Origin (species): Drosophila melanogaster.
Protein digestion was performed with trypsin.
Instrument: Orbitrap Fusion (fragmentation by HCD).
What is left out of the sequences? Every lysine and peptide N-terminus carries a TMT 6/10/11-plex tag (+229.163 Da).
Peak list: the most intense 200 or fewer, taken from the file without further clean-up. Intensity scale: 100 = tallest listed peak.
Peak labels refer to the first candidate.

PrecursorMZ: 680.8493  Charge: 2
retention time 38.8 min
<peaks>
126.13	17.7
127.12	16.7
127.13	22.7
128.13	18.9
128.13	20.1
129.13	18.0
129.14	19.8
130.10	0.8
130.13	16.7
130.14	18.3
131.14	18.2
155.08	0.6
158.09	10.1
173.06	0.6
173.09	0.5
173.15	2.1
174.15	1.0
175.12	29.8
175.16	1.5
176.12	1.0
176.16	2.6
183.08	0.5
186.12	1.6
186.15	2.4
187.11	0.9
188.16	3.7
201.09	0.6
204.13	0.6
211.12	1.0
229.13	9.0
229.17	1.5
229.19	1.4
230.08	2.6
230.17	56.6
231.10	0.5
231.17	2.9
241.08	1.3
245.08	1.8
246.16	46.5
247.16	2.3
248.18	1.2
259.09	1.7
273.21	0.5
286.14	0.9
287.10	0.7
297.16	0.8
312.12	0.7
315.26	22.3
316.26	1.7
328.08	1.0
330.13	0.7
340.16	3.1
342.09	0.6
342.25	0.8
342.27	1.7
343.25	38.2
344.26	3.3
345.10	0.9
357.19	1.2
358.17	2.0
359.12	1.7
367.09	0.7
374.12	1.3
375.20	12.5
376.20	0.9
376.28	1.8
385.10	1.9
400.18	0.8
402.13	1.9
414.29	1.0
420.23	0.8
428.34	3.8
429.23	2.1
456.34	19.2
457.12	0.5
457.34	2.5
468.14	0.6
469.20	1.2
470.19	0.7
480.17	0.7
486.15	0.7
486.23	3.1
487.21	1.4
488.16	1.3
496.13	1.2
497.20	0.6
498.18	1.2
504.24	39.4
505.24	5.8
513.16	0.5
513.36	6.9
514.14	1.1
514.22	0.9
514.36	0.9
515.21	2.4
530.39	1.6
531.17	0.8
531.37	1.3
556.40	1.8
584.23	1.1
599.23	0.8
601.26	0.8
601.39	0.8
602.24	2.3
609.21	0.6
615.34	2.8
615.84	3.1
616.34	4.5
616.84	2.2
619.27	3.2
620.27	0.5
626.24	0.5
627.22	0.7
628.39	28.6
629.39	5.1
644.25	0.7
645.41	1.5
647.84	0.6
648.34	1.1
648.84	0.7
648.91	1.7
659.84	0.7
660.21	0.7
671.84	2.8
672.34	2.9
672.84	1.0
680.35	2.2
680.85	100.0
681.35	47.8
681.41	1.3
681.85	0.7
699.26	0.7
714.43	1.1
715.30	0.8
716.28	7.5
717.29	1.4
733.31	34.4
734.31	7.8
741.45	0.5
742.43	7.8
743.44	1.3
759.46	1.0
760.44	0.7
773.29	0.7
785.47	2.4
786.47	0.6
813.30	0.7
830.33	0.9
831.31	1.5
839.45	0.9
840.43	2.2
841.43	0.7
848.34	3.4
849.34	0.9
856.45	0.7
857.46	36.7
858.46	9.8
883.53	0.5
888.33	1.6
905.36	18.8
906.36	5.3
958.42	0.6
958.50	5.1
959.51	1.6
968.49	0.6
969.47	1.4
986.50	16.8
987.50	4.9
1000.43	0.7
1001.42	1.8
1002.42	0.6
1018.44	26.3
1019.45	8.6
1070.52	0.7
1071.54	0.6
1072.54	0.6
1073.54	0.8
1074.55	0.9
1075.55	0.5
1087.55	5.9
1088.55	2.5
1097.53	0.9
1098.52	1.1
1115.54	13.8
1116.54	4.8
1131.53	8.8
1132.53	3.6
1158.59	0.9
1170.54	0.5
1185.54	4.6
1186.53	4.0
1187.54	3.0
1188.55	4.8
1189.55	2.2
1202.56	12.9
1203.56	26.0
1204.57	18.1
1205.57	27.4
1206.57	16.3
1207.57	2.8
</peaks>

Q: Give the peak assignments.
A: 175.12: y1, 246.16: y2, 375.20: y3, 504.24: y4, 619.27: y5, 733.31: y6, 848.34: y7, 905.36: y8, 1018.44: y9, 343.25: b1, 456.34: b2, 513.36: b3, 628.39: b4, 742.43: b5, 857.46: b6, 986.50: b7, 1115.54: b8, 158.09: y1-NH3, 229.13: y2-NH3, 357.19: y3-H2O, 358.17: y3-NH3, 486.23: y4-H2O, 487.21: y4-NH3, 601.26: y5-H2O, 602.24: y5-NH3, 715.30: y6-H2O, 716.28: y6-NH3, 830.33: y7-H2O, 831.31: y7-NH3, 888.33: y8-NH3, 1000.43: y9-H2O, 1001.42: y9-NH3, 839.45: b6-H2O, 840.43: b6-NH3, 968.49: b7-H2O, 969.47: b7-NH3, 1097.53: b8-H2O, 1098.52: b8-NH3, 315.26: a1, 428.34: a2, 714.43: a5, 958.50: a7, 1087.55: a8, 671.84: precursor-H2O(2+), 672.34: precursor-NH3(2+), 680.85: precursor(2+), 173.06: GD internal, 173.09: EA-CO internal, 183.08: EA-H2O internal, 201.09: EA internal, 230.08: DN internal, 231.10: EE-CO internal, 241.08: EE-H2O internal, 245.08: DE internal, 259.09: EE internal, 286.14: LGD internal, 287.10: GDN internal, 312.12: EEA-H2O internal, 330.13: EEA internal, 345.10: DND internal, 359.12: NDE internal, 374.12: DEE internal, 400.18: LGDN internal, 402.13: GDND internal, 488.16: NDEE internal, 230.17: whole tag, 126.13: tag reporter, 127.12: tag reporter, 127.13: tag reporter, 128.13: tag reporter, 128.13: tag reporter, 129.13: tag reporter, 129.14: tag reporter, 130.13: tag reporter, 130.14: tag reporter, 131.14: tag reporter, 176.12: y1 M+1, 231.17: whole tag M+1, 247.16: y2 M+1, 316.26: a1 M+1, 344.26: b1 M+1, 376.20: y3 M+1, 457.34: b2 M+1, 505.24: y4 M+1, 514.36: b3 M+1, 620.27: y5 M+1, 629.39: b4 M+1, 672.84: precursor-NH3(2+) M+1, 681.35: precursor(2+) M+1, 681.85: precursor(2+) M+2, 717.29: y6-NH3 M+1, 734.31: y6 M+1, 743.44: b5 M+1, 841.43: b6-NH3 M+1, 849.34: y7 M+1, 858.46: b6 M+1, 906.36: y8 M+1, 959.51: a7 M+1, 987.50: b7 M+1, 1002.42: y9-NH3 M+1, 1019.45: y9 M+1, 1088.55: a8 M+1, 1116.54: b8 M+1

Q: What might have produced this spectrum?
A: {"LLGDNDEEAR": "99%"}

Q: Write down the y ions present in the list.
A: y1, y2, y3, y4, y5, y6, y7, y8 and y9.

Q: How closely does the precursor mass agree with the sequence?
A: Taking 680.8489 as the calculated m/z, the error equals +0.5 ppm.

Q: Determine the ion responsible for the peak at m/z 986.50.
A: Ion: b7. m/z: 986.50. Corresponds to the first 7 residues (LLGDNDE), charge 1+.

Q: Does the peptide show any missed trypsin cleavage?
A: Missed cleavages: none.